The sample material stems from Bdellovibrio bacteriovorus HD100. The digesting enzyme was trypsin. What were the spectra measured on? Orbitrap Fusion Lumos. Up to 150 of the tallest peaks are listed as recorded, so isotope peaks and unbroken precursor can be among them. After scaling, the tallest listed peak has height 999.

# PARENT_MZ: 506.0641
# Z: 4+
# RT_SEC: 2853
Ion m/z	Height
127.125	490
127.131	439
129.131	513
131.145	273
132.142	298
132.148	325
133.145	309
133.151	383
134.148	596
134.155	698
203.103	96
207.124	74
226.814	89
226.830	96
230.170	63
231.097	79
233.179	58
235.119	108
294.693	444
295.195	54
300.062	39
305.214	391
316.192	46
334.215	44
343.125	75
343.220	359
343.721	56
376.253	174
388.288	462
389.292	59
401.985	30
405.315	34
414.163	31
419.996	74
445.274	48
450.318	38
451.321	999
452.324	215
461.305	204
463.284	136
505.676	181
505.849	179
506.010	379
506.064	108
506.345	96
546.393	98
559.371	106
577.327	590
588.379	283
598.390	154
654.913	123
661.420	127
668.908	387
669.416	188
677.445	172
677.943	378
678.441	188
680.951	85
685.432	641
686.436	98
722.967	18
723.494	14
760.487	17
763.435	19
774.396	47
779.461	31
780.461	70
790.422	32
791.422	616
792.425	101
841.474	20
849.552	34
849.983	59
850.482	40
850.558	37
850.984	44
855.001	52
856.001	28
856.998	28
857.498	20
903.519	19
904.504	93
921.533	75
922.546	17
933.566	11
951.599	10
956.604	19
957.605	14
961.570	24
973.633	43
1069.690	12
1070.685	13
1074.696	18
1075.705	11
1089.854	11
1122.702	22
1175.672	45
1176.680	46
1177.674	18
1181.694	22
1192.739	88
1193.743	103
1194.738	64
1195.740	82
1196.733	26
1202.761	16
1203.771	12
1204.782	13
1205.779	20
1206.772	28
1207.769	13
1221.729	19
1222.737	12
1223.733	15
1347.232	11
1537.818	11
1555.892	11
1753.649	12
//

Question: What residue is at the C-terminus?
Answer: K, that is, lysine.

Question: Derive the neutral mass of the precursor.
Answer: First m/z − 1.00728, then × 4: 2020.227 Da.

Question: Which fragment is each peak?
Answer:
y1	451.321
reporter	134.155
y3	685.432
b5	791.422
reporter	134.148
b3	577.327
reporter	129.131
reporter	127.125
y2²⁺	294.693
reporter	127.131
whole tag	305.214
b7²⁺	668.908
reporter	133.151
y3²⁺	343.220
reporter	132.148
reporter	133.145
reporter	132.142
y2	588.379
reporter	131.145
y1 13C	452.324
b7²⁺ 13C	669.416
b1	376.253
b2	463.284
internal DLK[TMTpro]	661.420
p⁴⁺	506.064
internal PH	235.119
y4²⁺	559.371
b5 13C	792.425
internal LK[TMTpro]	546.393
y3 13C	686.436
b6	904.504
internal PH-CO	207.124
y3²⁺ 13C	343.721
y2²⁺ 13C	295.195
b2-H2O	445.274
b5-NH3	774.396
y7²⁺	722.967
internal VDLK[TMTpro]	760.487

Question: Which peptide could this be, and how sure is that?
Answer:
* [TMTpro]-ASNVDLK[TMTpro]PHK[TMTpro] 99%